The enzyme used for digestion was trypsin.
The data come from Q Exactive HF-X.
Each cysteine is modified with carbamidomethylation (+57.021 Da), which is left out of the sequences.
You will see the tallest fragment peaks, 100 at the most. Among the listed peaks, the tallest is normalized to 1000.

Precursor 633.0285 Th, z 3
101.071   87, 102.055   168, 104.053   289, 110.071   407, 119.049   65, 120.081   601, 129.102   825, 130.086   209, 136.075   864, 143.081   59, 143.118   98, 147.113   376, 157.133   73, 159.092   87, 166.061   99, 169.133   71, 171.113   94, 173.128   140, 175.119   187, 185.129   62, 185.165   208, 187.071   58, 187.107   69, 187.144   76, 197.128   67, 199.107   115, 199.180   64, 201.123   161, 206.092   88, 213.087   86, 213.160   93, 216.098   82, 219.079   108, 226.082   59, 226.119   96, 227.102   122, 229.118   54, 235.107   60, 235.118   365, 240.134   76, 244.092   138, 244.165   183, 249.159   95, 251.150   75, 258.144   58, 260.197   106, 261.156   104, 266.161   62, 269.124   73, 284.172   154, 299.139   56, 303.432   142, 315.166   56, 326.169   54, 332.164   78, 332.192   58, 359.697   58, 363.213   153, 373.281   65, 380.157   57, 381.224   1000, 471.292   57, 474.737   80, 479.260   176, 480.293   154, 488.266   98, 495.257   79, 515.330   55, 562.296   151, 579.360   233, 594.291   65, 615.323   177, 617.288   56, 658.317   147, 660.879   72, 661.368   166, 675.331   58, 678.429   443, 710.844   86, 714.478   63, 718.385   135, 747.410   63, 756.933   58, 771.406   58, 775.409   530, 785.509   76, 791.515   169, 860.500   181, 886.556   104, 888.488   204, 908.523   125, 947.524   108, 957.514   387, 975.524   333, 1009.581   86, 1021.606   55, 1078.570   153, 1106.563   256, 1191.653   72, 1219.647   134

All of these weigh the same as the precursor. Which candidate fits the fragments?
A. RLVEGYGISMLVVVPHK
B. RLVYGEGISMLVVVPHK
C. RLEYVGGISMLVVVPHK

The answer is RLEYVGGISMLVVVPHK, option C. The b and y ions that match come to 16 for A, 16 for B and 18 for C.

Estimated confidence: secure, 99%
Annotated peaks:
mz,ion
147.113,y1
284.172,y2
381.224,y3
480.293,y4
579.360,y5
678.429,y6
791.515,y7
1009.581,y9
562.296,b4
661.368,b5
718.385,b6
359.697,b6(2+)
775.409,b7
888.488,b8
975.524,b9
488.266,b9(2+)
1106.563,b10
1219.647,b11
129.102,y1-H2O
130.086,y1-NH3
266.161,y2-H2O
363.213,y3-H2O
957.514,b9-H2O
479.260,b9-H2O(2+)
747.410,a7
860.500,a8
947.524,a9
1078.570,a10
1191.653,a11
143.118,internal-GI-CO
169.133,internal-VP-CO
171.113,internal-GI
173.128,internal-IS-CO
185.165,internal-LV-CO
197.128,internal-VP
201.123,internal-IS
213.160,internal-LV
219.079,internal-SM
235.118,internal-PH
240.134,internal-GIS-H2O
258.144,internal-GIS
315.166,internal-GGIS
332.164,internal-ISM
102.055,immonium E
104.053,immonium M
110.071,immonium H
136.075,immonium Y